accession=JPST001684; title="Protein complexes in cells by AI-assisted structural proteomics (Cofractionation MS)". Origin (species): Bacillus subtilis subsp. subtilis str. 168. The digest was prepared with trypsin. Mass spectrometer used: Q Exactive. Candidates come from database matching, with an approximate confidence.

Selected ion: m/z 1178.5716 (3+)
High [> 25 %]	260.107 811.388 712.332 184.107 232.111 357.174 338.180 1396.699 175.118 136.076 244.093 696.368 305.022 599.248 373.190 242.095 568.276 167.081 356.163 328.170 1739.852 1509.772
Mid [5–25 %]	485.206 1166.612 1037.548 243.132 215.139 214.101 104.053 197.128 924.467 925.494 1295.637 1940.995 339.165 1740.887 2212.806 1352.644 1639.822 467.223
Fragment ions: y1 at 175.118, y2 at 338.180, y3 at 467.223, y4 at 568.276, y5 at 696.368, y6 at 811.388, y7 at 924.467, y8 at 1037.548, y9 at 1166.612, y10 at 1295.637, y11 at 1396.699, y12 at 1509.772, y14 at 1739.852, y22^2 at 1352.644, b2 at 260.107, b3 at 373.190, b2-H2O at 242.095, b3-NH3 at 356.163, b4-NH3 at 485.206, b5-NH3 at 599.248, b6-NH3 at 712.332, a2 at 232.111, internal LT-H2O at 197.128, internal LT at 215.139, internal IE at 243.132, internal EN at 244.093, internal IEN-H2O at 339.165, internal IEN at 357.174, imm(M) at 104.053, imm(Y) at 136.076
Top candidate: QMIENLTNMQDYLSITELTEEILDKTEYR, secure
Chemical formula: C152H245N37O55S2
Theoretical neutral mass: 3532.6953 Da
Error: -0.7 ppm
Matched intensity: 81%
Measured neutral mass: 3532.693 Da
Order not shown by the fragments: Q1-M2, E4-T7, N8-I15, T16-E17